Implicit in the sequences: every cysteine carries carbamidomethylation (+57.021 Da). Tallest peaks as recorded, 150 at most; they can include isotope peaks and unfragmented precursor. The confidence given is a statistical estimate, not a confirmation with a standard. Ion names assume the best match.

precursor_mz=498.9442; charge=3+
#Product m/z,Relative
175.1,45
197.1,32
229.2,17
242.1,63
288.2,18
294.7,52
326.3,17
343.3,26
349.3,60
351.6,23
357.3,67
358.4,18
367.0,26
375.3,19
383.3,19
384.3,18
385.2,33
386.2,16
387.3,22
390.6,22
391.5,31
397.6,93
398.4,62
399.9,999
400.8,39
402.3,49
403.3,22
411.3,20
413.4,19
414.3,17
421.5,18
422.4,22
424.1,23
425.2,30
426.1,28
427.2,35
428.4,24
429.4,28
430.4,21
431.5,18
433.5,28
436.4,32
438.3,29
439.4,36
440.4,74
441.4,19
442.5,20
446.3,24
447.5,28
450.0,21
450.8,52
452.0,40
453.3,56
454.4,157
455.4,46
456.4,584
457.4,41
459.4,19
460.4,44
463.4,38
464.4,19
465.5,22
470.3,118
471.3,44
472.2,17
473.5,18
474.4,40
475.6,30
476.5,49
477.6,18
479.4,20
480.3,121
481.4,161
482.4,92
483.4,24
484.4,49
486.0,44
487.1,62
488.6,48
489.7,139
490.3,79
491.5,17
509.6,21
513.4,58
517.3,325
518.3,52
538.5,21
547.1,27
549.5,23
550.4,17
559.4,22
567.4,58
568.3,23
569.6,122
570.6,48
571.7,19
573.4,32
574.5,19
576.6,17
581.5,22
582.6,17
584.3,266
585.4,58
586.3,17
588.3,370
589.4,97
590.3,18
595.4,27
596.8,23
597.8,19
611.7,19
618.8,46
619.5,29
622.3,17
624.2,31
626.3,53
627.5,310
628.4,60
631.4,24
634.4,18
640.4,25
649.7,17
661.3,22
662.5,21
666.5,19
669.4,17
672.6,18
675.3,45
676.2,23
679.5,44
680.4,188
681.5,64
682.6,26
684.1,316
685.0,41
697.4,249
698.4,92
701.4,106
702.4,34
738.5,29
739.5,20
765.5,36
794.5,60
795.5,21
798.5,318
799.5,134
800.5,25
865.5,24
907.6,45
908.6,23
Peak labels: 402.3 y3+; 517.3 y4+; 588.3 y5+; 701.4 y6+; 798.5 y7+; 399.9 y7++; 456.4 y8++; 627.5 y11++; 684.1 y12++; 357.3 b4+; 470.3 b5+; 584.3 b6+; 697.4 b7+; 794.5 b8+; 397.6 b8++; 907.6 b9+; 454.4 b9++; 489.7 b10++; 680.4 b7-NH3+; 358.4 b4+ 13C; 471.3 b5+ 13C; 518.3 y4+ 13C; 585.4 b6+ 13C; 589.4 y5+ 13C; 681.5 b7-NH3+ 13C; 698.4 b7+ 13C; 702.4 y6+ 13C; 795.5 b8+ 13C; 799.5 y7+ 13C; 908.6 b9+ 13C
What it could be:
1. GAIDLNLPLADNLR | firm
Chemical formula: C65H111N19O21
Monoisotopic mass: 1493.8202 Da
Error: -6.3 ppm
Matched intensity: 58%
Bond coverage: 10 of 13
Residues the ladder does not order: G1-A2, N12-R14

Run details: Digestion of the proteins employed trypsin. The instrument was LTQ Orbitrap Velos. Fragment m/z values are accurate only to about 0.5.